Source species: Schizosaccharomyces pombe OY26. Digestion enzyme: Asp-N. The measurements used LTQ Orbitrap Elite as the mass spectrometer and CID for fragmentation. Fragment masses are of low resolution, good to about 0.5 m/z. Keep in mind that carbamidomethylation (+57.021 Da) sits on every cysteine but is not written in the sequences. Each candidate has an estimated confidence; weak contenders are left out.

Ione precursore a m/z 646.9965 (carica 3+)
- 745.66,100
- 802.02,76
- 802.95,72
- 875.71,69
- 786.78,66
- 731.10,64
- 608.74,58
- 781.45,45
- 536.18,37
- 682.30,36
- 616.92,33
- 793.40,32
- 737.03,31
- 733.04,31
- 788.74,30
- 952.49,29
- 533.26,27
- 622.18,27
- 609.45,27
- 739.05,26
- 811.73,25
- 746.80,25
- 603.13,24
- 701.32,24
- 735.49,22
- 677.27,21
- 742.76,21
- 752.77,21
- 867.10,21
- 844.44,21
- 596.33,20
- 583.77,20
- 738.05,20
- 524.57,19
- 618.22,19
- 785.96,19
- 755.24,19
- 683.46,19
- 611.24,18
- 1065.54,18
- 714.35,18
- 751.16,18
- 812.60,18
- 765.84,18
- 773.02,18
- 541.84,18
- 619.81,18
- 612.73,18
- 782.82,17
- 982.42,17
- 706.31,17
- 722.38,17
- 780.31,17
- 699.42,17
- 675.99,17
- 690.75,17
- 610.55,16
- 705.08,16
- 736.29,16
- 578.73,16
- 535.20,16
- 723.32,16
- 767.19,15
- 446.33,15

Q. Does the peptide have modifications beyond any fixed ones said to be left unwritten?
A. Negative.

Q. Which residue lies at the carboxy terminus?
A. The residue is glycine (G).

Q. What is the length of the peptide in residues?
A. Residue count: 17.

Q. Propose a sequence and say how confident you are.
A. DGYKAFVSNLKEHIFNG (99%)

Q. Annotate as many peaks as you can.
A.
m/z 535.20: b5
m/z 536.18: y9^2+
m/z 608.74: y16^3+
m/z 682.30: b6
m/z 683.46: b6 isotope
m/z 745.66: b13^2+
m/z 781.45: b7
m/z 802.02: b14^2+
m/z 844.44: y7
m/z 875.71: b15^2+
m/z 982.42: b9

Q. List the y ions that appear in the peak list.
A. y7, y9 and y16.

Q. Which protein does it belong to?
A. Probable anthranilate synthase component 1 (trp3, O94582), residues 213 to 229.

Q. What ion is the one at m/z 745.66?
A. m/z 745.66 represents b13^2+, namely the first 13 residues (DGYKAFVSNLKEH), charge 2+.